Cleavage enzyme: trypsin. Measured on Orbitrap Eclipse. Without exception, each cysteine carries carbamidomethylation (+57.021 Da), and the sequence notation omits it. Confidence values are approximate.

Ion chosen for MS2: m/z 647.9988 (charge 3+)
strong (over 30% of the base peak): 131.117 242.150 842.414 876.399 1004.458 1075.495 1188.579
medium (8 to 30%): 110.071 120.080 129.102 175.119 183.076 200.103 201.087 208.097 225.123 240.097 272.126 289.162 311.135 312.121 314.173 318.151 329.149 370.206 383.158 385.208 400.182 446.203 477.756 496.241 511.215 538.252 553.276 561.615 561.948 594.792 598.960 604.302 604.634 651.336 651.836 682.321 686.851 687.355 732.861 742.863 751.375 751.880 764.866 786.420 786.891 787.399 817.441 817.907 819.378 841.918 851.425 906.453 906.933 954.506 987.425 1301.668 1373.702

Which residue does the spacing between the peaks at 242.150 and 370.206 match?
The interval measures 128.056 and matches glutamine (Q), residue mass 128.059.

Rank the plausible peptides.
LQQAEALLAQGHETYNR
Assignment confidence: firm, 99%

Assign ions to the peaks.
- 110.071: imm. H
- 175.119: y1
- 183.076: int. AE-H2O
- 200.103: int. QA
- 201.087: int. AE
- 225.123: b2-NH3
- 242.150: b2
- 272.126: int. AEA
- 289.162: y2
- 311.135: int. QAE-H2O
- 314.173: int. EAL
- 329.149: int. QAE
- 370.206: b3
- 385.208: int. AEAL
- 400.182: int. QAEA
- 538.252: y9++
- 553.276: y4
- 594.792: y10++
- 651.336: y11++
- 651.836: y11++ 13C
- 682.321: y5
- 686.851: y12++
- 742.863: y13-NH3++
- 751.375: y13++
- 751.880: y13++ 13C
- 786.891: y14++
- 819.378: y6
- 841.918: y15-H2O++
- 842.414: y15-NH3++
- 876.399: y7
- 987.425: y8-NH3
- 1004.458: y8
- 1075.495: y9
- 1188.579: y10
- 1301.668: y11

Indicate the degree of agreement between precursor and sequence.
The mass error is +2.1 ppm, as the calculated m/z is 647.9974.

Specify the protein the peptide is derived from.
AP2 domain transcription factor AP2VIII-2 (AP2VIII2, S8GJZ9), residues 548 to 564.

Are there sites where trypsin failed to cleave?
It has none.